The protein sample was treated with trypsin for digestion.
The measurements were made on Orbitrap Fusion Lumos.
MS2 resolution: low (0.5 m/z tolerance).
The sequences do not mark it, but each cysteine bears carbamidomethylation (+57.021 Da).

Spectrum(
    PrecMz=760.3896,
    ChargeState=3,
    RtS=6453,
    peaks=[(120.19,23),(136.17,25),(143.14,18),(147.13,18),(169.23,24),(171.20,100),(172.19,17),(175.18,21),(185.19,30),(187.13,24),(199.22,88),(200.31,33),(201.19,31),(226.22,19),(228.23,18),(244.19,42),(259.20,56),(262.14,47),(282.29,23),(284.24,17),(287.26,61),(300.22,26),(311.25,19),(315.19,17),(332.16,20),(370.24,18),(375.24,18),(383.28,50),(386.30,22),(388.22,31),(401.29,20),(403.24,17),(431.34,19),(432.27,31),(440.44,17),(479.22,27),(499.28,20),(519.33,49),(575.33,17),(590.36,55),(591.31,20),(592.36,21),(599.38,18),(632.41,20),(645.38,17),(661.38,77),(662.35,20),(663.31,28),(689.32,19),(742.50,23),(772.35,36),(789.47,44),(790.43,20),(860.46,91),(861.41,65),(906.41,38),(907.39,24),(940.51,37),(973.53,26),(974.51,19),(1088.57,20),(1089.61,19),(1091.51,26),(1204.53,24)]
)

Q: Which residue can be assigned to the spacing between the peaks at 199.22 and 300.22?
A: The observed gap, 101.00, agrees with the residue mass of threonine (T), 101.05.

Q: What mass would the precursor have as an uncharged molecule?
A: Taking the proton mass 1.00728 off the m/z and then multiplying by 3 gives 2278.147 Da.

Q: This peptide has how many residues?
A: The peptide is 22 residues long.

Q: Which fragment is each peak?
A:
ion	m/z
y1	147.13
y2	262.14
y3	375.24
y4	432.27
y5	519.33
y6	590.36
y7	661.38
y8	789.47
y9	860.46
y10	973.53
y11	1088.57
b2	199.22
b3	300.22
b4	401.29
b8^2	440.44
y2-H2O	244.19
b3-H2O	282.29
b4-H2O	383.28
a2	171.20
immonium Y	136.17
y6 isotope	591.31
y7 isotope	662.35
y8 isotope	790.43
y9 isotope	861.41

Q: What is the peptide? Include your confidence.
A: VVTTPAYM(+15.99)LAQDIAQAASGIDK
Certainty: confident

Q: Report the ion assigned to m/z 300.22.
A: You are looking at b3 at m/z 300.22, which corresponds to the first 3 residues (VVT), charge 1+.